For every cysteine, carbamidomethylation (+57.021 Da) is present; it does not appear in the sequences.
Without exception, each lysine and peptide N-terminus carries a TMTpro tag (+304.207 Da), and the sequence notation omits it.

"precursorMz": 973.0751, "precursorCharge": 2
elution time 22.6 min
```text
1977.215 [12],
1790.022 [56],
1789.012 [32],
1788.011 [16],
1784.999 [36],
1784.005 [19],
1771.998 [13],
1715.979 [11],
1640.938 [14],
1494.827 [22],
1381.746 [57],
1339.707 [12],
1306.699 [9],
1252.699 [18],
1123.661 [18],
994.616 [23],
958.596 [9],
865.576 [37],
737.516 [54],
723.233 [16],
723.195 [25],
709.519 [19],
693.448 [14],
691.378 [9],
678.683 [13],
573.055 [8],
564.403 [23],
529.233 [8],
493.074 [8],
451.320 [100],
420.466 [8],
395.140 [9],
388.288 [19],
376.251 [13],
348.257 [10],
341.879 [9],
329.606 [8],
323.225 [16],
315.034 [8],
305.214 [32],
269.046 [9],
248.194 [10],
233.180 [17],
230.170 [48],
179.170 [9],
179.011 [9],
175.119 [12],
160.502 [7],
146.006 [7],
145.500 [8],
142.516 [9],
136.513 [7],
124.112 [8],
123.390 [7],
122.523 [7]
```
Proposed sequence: KQEEEEIK - 60% / KQEEEELK - 35%
Measured neutral mass: 1944.136 Da
Ions assigned, taking the likeliest candidate: 305.214: intact tag | 451.320: y1 | 564.403: y2 | 691.378: b6^2 | 693.448: y3 | 709.519: a1 | 737.516: b1 | 865.576: b2 | 994.616: b3 | 1123.661: b4 | 1252.699: b5 | 1381.746: b6 | 1494.827: b7

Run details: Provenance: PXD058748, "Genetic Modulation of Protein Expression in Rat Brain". Origin (species): Rattus norvegicus. Conditions of this sample: material: whole brain. Proteins were subjected to digestion with trypsin. MS instrument: Orbitrap Fusion | fragmentation: HCD.